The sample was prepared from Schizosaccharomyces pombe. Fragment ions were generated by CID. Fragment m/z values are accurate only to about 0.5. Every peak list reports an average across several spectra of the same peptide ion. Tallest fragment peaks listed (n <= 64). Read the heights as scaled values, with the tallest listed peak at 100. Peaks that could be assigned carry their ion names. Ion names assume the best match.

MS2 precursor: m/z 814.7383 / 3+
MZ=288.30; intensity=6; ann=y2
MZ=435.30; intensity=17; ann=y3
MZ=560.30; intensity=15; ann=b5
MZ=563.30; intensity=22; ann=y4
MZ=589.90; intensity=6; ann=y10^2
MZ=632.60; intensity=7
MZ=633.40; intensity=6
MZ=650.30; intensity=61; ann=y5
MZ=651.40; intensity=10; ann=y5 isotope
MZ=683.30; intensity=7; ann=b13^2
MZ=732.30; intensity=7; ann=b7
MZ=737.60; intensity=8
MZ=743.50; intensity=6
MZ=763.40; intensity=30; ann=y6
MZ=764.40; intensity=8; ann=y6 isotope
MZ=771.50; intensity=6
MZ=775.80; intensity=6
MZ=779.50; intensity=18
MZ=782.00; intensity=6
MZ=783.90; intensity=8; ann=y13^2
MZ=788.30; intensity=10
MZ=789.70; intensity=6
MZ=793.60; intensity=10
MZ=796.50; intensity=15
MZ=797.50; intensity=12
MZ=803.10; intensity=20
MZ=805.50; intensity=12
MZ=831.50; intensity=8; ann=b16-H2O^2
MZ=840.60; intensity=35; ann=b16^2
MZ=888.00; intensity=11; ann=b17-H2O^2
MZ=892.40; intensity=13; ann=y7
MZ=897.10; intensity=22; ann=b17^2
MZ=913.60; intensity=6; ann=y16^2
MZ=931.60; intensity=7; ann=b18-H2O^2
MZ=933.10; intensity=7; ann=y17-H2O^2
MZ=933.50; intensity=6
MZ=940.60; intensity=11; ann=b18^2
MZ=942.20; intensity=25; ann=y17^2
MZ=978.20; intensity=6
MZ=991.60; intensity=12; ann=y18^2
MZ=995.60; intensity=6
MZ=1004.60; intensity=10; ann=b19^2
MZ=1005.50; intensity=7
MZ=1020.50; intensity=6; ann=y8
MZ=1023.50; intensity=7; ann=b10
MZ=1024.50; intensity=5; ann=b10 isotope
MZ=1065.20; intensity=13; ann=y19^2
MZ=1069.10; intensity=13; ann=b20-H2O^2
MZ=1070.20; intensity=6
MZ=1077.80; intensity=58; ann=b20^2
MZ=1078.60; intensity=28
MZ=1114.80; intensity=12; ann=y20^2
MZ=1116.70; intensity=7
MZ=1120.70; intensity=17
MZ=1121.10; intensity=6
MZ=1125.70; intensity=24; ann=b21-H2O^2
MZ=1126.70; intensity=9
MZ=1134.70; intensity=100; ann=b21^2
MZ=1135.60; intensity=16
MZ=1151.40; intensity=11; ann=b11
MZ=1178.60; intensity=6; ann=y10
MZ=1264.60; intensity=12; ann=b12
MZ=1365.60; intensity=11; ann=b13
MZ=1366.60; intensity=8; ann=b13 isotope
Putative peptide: TIVM(ox)VGDGSFQLTGQEISQM(ox)IR (99%)
Bonds covered: 19 of 21 | Species: Schizosaccharomyces pombe